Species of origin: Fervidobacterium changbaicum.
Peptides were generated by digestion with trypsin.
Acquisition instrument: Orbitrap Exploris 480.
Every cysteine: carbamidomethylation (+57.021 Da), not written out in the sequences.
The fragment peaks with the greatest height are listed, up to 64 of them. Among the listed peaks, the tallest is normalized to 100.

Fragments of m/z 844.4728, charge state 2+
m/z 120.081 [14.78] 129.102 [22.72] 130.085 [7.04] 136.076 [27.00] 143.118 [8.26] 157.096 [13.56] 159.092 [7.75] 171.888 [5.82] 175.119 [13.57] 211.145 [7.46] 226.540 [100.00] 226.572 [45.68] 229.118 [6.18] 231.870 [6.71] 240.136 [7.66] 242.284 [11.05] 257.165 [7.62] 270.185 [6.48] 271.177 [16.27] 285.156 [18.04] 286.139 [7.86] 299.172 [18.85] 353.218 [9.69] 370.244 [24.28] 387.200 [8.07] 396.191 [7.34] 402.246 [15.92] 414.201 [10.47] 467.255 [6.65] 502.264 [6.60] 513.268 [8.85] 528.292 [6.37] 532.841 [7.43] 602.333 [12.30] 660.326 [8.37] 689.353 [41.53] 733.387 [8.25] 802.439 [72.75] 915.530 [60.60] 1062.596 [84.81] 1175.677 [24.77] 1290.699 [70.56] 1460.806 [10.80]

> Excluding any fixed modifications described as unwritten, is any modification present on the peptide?
No, none.

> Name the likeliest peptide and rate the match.
- VGAGIDLFILSAEAGVR	high

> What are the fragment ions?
{"120.081": "immonium F", "129.102": "a2", "157.096": "b2", "175.119": "y1", "229.118": "internal ID", "257.165": "y2-NH3", "285.156": "b4", "286.139": "internal GID", "299.172": "internal GAGI", "402.246": "y4", "513.268": "b6", "602.333": "y6", "689.353": "y7", "802.439": "y8", "915.530": "y9", "1062.596": "y10", "1175.677": "y11", "1290.699": "y12", "1460.806": "y14"}

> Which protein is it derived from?
Uncharacterized protein (CBS1_09925, A0AAE6CEC7), residues 112 to 128.